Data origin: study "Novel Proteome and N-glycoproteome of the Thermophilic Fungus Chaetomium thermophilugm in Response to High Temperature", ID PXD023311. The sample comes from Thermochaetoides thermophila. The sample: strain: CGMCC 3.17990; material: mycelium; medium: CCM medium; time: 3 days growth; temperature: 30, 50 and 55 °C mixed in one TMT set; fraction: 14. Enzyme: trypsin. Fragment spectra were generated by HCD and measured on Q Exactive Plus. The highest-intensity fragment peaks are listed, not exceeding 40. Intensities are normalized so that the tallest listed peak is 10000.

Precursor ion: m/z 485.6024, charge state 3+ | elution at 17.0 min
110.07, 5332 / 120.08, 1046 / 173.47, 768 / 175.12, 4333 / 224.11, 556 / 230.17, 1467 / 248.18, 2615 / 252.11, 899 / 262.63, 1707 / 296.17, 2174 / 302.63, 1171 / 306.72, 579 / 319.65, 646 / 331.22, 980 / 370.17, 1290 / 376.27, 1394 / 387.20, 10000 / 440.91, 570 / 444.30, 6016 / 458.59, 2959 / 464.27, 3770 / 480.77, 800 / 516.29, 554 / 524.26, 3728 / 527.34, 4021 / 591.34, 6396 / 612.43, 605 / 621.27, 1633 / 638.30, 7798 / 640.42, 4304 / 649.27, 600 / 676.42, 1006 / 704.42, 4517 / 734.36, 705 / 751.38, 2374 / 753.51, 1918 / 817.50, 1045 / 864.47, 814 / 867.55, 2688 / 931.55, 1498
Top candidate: [TMT6plex]-TLM[Oxidation]LLNHPDR [0.99]
Mods: a TMT 6/10/11-plex tag on the N-terminus and oxidation on M3
Formula: C60[13C]4H108N17[15N]O18S
Mass error: -4.2 ppm
Bond coverage: 8 of 9
Source protein: Mitochondrial import inner membrane translocase subunit TIM14 (CTHT_0025290, G0S5X7)
Residues: 75-84
Neutral mass: 1453.785 Da
Residues the ladder does not order: P8-D9
Interpreted peaks: immonium H (110.07), y1 (175.12), NH-CO internal (224.11), whole tag (230.17), NH internal (252.11), y4++ (262.63), y5++ (319.65), b1 (331.22), y3-NH3 (370.17), y3 (387.20), b2 (444.30), parent-CH4SO+++ (464.27), y4 (524.26), b3-CH4SO (527.34), b3 (591.34), y5-NH3 (621.27), y5 (638.30), b4-CH4SO (640.42), a4 (676.42), b4 (704.42), y6-NH3 (734.36), y6 (751.38), b5-CH4SO (753.51), b5 (817.50), y7 (864.47), b6-CH4SO (867.55), b6 (931.55)